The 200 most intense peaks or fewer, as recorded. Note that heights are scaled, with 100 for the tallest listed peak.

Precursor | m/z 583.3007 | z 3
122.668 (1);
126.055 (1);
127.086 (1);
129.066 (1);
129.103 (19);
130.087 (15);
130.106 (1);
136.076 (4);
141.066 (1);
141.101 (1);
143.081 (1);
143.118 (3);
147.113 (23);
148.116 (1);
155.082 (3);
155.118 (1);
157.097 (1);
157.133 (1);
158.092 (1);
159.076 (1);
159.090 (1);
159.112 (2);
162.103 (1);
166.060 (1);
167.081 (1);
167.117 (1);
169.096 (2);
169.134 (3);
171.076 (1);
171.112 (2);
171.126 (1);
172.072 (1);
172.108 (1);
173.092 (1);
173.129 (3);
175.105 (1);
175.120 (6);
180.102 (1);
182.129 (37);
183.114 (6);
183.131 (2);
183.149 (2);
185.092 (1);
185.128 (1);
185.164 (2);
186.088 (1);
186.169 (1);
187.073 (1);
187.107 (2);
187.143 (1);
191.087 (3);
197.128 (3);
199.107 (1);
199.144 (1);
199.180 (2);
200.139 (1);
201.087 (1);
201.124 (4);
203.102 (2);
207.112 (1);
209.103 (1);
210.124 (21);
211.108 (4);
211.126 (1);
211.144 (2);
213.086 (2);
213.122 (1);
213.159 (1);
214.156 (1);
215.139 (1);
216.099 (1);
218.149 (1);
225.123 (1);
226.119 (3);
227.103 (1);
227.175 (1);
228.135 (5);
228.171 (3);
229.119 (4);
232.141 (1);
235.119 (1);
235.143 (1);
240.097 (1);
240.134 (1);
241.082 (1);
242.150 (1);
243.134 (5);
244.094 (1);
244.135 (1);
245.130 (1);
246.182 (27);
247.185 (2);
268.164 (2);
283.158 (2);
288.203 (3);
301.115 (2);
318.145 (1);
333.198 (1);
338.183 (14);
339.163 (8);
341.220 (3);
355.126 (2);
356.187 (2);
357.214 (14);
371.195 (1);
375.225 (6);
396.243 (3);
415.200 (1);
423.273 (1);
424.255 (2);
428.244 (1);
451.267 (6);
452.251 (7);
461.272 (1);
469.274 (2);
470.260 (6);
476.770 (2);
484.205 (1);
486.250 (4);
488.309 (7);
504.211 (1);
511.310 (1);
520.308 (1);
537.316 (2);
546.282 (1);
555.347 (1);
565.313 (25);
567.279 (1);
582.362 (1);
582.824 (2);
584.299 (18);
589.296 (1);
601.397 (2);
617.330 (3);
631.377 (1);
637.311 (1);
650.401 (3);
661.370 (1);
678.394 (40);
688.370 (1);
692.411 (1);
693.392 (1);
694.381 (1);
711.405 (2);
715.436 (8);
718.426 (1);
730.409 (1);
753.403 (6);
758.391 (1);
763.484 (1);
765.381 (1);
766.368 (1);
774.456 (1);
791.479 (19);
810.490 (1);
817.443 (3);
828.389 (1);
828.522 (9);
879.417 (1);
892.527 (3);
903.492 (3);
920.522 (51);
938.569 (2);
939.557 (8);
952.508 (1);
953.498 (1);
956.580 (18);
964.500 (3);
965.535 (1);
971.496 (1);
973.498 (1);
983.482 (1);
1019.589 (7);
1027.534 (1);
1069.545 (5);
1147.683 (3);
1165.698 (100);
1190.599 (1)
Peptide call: LM[Oxidation]NELLDASNGLGASVK
Confidence: very likely, 85%
Runners-up: LNM[Oxidation]ELLDASNGLGASVK (long shot, 5%)
The order of two neighbouring residues is in doubt.
Mods: oxidation on M2
Elemental formula: C73H126N20O27S
Calculated mass: 1746.8822 Da
Precursor mass error: -1.1 ppm
Matched intensity: 14%
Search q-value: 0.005
Protein: Small ribosomal subunit protein uS7 (rpsG, A0ABY3Z3I8)
Measured neutral mass: 1746.880 Da
Order not fixed by the main ion series: L1-E4, L5-D7, A8-N10, G11-L12, G13-S15
Assigned peaks for the leading candidate: y1 (147.113) | y2 (246.182) | y5 (461.272) | y7 (631.377) | y10 (903.492) | y10^2 (452.251) | b4 (504.211) | y1-H2O (129.103) | y1-NH3 (130.087) | y2-H2O (228.171) | b2-CH4SO (197.128) | b7-NH3 (828.389) | y1-H2O 13C (130.106) | y1 13C (148.116) | y2 13C (247.185)

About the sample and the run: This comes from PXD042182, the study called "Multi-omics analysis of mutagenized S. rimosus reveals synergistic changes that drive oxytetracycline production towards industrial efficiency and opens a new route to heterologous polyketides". Sampled organism(s): Streptomyces rimosus subsp. rimosus. Sample conditions: material: cells. Protein cleavage by trypsin. Instrument of acquisition: Q Exactive HF. These are deconvoluted peaks, so an ion of higher charge, the precursor included, can appear at its 1+ m/z.